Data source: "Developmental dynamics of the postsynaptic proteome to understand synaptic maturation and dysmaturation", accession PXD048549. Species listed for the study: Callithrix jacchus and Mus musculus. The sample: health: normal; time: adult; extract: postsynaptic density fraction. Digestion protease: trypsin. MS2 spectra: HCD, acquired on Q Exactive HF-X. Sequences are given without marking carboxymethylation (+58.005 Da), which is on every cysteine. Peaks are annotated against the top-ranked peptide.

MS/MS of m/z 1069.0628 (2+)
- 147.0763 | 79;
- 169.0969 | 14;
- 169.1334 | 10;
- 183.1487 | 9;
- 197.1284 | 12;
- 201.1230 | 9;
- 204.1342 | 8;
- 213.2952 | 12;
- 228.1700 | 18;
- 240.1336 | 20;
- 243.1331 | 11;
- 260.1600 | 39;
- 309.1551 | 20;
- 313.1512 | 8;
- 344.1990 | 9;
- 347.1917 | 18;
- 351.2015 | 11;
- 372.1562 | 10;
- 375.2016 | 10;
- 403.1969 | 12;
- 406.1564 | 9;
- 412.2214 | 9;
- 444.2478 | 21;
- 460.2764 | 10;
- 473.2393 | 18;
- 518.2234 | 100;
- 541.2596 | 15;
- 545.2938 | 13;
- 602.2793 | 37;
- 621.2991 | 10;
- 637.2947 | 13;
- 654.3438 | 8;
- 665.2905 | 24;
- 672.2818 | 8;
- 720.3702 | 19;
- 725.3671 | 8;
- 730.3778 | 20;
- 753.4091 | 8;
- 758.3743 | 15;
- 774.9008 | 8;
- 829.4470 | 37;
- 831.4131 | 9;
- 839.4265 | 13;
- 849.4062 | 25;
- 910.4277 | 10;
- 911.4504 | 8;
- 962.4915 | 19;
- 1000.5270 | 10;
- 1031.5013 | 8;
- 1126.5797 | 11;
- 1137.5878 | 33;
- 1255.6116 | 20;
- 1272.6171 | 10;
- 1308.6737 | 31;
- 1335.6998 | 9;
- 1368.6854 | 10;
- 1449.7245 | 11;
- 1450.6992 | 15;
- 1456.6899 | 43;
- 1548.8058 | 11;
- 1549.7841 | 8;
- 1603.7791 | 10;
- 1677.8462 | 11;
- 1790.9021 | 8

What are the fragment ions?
{"y1": 147.0763, "y2": 260.1600, "y3": 347.1917, "y4": 460.2764, "y9": 1000.5270, "y12": 1308.6737, "b2": 228.1700, "b7": 829.4470, "b10": 1137.5878, "b12": 1335.6998, "b13": 1449.7245, "b13++": 725.3671, "b14": 1548.8058, "b14++": 774.9008, "b15": 1677.8462, "b15++": 839.4265, "y2-NH3": 243.1331, "internal-PPN": 309.1551, "internal-NPT": 313.1512, "internal-PVF": 344.1990, "internal-FEE": 406.1564, "internal-PTNV": 412.2214, "internal-PVFE": 473.2393, "internal-PTNVE": 541.2596, "internal-PVFEE": 602.2793, "internal-PPNPTN": 621.2991, "internal-PTNVEI": 654.3438}

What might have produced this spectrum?
VKPVFEEPPNPTNVEISLQ (0.99)

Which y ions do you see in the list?
y1, y2, y3, y4, y9 and y12.